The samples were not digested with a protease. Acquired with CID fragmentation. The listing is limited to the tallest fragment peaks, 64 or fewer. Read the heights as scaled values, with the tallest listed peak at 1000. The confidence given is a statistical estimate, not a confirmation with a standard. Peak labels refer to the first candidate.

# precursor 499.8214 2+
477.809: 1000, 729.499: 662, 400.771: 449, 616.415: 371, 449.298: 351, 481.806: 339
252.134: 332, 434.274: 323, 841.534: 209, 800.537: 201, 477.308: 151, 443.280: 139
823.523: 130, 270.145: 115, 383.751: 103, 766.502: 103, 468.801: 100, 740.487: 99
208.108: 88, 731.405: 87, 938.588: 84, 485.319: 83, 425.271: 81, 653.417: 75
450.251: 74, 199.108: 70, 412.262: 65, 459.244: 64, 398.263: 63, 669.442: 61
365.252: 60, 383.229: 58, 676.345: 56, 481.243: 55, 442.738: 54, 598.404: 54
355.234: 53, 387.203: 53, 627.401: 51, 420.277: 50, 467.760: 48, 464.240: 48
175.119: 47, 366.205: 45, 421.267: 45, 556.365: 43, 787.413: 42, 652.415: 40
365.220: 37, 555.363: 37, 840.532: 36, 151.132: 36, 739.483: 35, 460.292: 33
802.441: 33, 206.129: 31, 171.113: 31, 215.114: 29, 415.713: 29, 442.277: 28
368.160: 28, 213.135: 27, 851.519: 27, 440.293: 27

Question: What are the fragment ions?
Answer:
616.415: y5
729.499: y6 +I
365.252: y6(2+)
800.537: y7 +A
400.771: y7(2+)
449.298: y8(2+) +P
199.108: b2 +TP
270.145: b3 +A
383.229: b4 +I
434.274: b8(2+)
598.404: y5-18
440.293: y8-18(2+)
252.134: b3-18
365.220: b4-18
425.271: b8-18(2+)
171.113: a2
355.234: a4
485.319: internal IKRS

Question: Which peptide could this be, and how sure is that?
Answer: TPAIKRSIL
Estimated confidence: very high, 99%
Probably mixed in: RTIAPIIGR, 2+, precursor 498.82. Ions: y1 175.119, b4 442.277, y5 555.363, b6 652.415, y7 739.483, y8 840.532